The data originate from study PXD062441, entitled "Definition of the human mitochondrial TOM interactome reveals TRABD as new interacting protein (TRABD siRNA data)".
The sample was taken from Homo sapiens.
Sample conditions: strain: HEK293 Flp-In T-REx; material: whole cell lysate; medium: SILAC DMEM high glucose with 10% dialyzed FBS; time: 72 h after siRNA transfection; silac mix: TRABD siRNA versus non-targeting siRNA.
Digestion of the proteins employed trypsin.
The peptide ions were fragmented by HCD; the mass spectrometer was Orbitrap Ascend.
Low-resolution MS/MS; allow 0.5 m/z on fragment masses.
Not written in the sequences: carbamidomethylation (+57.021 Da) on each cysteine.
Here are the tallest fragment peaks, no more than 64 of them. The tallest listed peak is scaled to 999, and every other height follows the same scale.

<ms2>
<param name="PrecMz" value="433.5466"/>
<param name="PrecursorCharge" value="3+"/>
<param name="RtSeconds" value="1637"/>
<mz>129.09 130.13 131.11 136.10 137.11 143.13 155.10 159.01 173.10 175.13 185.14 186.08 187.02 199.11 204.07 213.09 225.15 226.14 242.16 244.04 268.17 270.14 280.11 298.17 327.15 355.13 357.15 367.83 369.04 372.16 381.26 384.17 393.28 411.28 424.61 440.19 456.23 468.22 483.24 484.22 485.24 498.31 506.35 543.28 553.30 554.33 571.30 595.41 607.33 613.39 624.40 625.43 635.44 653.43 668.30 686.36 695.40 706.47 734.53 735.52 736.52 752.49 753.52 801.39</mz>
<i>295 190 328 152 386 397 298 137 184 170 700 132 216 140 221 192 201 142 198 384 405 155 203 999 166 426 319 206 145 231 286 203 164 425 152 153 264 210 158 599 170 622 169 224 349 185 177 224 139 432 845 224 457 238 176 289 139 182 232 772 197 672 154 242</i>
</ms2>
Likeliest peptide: R(+10)MGESDDSILR(+10) (confident)
Modifications: a heavy SILAC label on R1 and a heavy SILAC label on R11 | Theoretical neutral mass: 1297.6199 Da | Matched intensity: 34% | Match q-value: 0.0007 | Measured neutral mass: 1297.618 Da
Annotation: 185.14 (y1) | 411.28 (y3) | 498.31 (y4) | 613.39 (y5) | 355.13 (b3) | 484.22 (b4) | 571.30 (b5) | 686.36 (b6) | 801.39 (b7) | 393.28 (y3-H2O) | 668.30 (b6-H2O) | 270.14 (a2) | 327.15 (a3) | 456.23 (a4) | 280.11 (b2-H2O or y2-H2O) | 298.17 (y2 or b2) | 485.24 (b4+i)